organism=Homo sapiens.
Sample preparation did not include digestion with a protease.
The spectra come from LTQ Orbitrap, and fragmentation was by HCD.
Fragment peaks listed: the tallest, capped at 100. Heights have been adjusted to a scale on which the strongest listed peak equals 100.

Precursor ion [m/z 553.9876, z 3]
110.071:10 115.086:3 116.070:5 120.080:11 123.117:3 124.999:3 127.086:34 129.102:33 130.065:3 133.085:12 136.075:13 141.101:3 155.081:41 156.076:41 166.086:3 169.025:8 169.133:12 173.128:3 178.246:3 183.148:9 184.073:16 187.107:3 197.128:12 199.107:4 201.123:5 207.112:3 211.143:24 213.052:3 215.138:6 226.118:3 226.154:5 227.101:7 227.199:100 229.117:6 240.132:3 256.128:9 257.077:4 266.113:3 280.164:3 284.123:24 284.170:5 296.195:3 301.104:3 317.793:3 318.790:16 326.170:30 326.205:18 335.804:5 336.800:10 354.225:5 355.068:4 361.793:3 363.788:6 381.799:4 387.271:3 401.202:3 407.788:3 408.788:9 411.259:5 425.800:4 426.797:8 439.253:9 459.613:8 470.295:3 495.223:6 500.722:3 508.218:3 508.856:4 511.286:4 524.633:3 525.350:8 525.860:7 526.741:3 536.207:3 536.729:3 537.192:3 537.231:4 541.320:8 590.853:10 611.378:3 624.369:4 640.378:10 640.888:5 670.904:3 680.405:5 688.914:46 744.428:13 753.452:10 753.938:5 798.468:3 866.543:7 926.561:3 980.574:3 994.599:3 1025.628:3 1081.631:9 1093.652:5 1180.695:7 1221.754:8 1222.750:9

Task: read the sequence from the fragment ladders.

The precursor has m/z 553.9876 and charge 3+, which gives a neutral mass of 1658.941 Da.

y-ion ladder, read starting at the C-terminus, from H2O plus a proton (19.018):
y1 156.076: +137.058 = H
y2 284.170: +128.094 = K
y4 525.350: +241.180 = maybe K + L/I; order not shown
y5 640.378: +115.028 = D
y6 753.452: +113.074 = L/I
y7 866.543: +113.091 = L/I
y8 994.599: +128.056 = Q
y9 1081.631: +87.032 = S
y10 1180.695: +99.064 = V
Remainder from the last y ion to MH+: 479.25 = a gap that this step does not resolve

b series read N-terminus first; origin at a proton (1.007):
b2 155.081: +154.074 = maybe G + P; order not shown
b3 284.123: +129.042 = E

Joining the ladders at b 284.123 and y 1180.695: 196.14 = maybe P + V; order not shown

These steps get as far as [gap 154.074]E[gap 196.14]VSQLLD[gap 241.180]KH, leaving the gaps open. L is written for L/I.

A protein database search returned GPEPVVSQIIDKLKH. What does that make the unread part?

GP accounts for the 154.074 gap (calc. 154.074).
PV accounts for the 196.14 gap (calc. 196.121).
KL accounts for the 241.180 gap (calc. 241.179).
Total: 1658.936 Da calculated, 1658.941 Da from the precursor.

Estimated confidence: confident
Annotation: Imm-H = 110.07, a2 = 127.09, b2 = 155.08, y1 = 156.08, a3 = 256.13, b3-H2O = 266.11, b3 = 284.12, y2 = 284.17, internal PVV = 296.20, internal EPV = 326.17, y12^3+ = 459.61, internal IIDK = 470.30, internal PVVSQ = 511.29, y4 = 525.35, y9^2+ = 541.32, y10^2+ = 590.85, internal PVVSQI = 624.37, y5 = 640.38, y12-NH3^2+ = 680.41, y12^2+ = 688.91, b14-NH3^2+ = 744.43, y6 = 753.45, y7 = 866.54, y8 = 994.60, y9 = 1081.63, y10 = 1180.70